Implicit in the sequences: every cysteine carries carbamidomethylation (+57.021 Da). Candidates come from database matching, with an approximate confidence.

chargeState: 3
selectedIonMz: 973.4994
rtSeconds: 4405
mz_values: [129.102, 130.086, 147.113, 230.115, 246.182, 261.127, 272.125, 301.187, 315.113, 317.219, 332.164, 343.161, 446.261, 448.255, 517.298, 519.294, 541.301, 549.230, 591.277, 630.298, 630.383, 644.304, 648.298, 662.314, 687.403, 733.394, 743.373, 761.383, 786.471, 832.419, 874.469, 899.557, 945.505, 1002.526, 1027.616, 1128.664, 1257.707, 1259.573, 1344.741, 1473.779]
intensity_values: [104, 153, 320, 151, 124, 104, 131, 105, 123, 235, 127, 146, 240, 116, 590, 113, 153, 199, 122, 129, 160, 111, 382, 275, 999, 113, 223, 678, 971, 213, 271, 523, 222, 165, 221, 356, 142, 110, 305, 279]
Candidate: IGGDTFAVIAGPCSVESETQIVGIAEAVK
How sure: 99%
Alternative assignments: none in contention
Calculated mass: 2917.4743 Da; Precursor mass error: +0.7 ppm; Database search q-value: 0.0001; Residues whose order the peaks leave open: I1-D4, T5-F6, P12-V15
Matched peaks: y1-H2O 129.102, y1-NH3 130.086, y1 147.113, TQ internal 230.115, y2 246.182, AEA internal 272.125, GPC internal 315.113, y3 317.219, b4 343.161, y4 446.261, y5 517.298, b6 591.277, y6 630.383, b7-H2O 644.304, b7 662.314, y7 687.403, a8 733.394, b8-H2O 743.373, b8 761.383, y8 786.471, b9 874.469, y9 899.557, b10 945.505, b11 1002.526, y10 1027.616, y11 1128.664, y12 1257.707, y13 1344.741, y14 1473.779

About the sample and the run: Sample from Dehalobacter restrictus. The protease here was trypsin. Mass spectrometer: Orbitrap Exploris 480. Fragmentation method: HCD.